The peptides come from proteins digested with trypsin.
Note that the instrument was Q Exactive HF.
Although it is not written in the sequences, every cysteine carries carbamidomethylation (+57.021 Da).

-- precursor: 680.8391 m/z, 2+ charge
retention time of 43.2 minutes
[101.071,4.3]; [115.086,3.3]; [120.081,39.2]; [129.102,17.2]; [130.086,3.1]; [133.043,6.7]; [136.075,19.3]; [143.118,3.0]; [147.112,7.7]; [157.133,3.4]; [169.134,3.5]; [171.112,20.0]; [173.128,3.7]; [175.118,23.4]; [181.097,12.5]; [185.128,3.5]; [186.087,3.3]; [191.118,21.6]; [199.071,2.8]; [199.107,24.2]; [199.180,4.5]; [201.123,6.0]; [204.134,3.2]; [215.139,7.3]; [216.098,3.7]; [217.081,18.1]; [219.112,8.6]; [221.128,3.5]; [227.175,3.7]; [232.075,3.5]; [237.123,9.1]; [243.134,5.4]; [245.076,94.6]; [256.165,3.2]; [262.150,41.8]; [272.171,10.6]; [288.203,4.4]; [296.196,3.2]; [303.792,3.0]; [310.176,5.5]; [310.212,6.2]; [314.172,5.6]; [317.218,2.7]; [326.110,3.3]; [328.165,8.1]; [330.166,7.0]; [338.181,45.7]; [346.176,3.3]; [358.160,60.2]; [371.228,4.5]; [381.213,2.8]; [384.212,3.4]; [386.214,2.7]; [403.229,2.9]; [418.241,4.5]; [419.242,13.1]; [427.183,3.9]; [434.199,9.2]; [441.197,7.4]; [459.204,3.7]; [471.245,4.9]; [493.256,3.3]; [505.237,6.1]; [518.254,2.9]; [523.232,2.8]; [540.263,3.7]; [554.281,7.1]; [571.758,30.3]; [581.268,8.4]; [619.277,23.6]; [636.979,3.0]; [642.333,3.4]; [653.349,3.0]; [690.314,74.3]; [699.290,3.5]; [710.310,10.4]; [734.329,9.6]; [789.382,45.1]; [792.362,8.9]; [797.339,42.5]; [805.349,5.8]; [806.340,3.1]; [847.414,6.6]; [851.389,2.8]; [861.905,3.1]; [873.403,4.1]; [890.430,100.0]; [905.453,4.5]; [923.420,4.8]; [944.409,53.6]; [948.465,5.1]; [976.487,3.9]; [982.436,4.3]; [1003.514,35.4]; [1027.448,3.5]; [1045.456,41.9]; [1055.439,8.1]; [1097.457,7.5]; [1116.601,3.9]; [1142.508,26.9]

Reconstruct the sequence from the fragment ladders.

The 2+ precursor at m/z 680.8391 corresponds to a neutral mass of 1359.664 Da.

From the C-terminus, the y series, with water plus one proton (19.018) as its origin:
y1 175.118: +156.100 = R
y2 262.150: +87.032 = S
y4 434.199: +172.049 = a gap that could be D + G
y5 505.237: +71.038 = A
y6 619.277: +114.040 = N
y7 690.314: +71.037 = A
y8 789.382: +99.068 = V
y9 890.430: +101.048 = T
y10 1003.514: +113.084 = L/I
y11 1116.601: +113.087 = L/I
The last y ion falls 244.07 short of MH+, which corresponds to a gap that could be D + E, or M(+15.99) + P

The b-ion series, read from the N-terminus, with a start of 1.007 (one proton):
b2 245.076: +244.069 = a gap that could be D + E, or M(+15.99) + P
b3 358.160: +113.084 = L/I
b4 471.245: +113.085 = L/I

From these steps alone: <gap 244.069>LLTVANA<gap 172.049>SR. Leu and Ile weigh the same, so both are written L.

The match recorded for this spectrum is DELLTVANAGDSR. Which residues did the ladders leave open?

- DE: calculated 244.070, observed 244.069
- GD: calculated 172.048, observed 172.049
The whole peptide comes to 1359.663 Da, against 1359.664 measured.

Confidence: 99%
Interpreted peaks:
mz,ion
143.12,VA-CO internal
171.11,VA internal
173.13,TV-CO internal
175.12,y1
186.09,AN internal
199.18,LL-CO internal
201.12,TV internal
215.14,LT internal
217.08,a2
227.18,LL internal
243.13,EL internal
245.08,b2
262.15,y2
330.17,a3
358.16,b3
434.20,y4
471.25,b4
493.26,y10-H2O²⁺
505.24,y5
554.28,b5-H2O
619.28,y6
653.35,b6-H2O
690.31,y7
789.38,y8
873.40,y9-NH3
890.43,y9
1003.51,y10
1116.60,y11
Probably mixed in: FAPTFSEQDYR (2+), giving b2 219.11, y2 338.18, y4 581.27, y5 710.31, y6 797.34, y7 944.41, y8 1045.46, y9 1142.51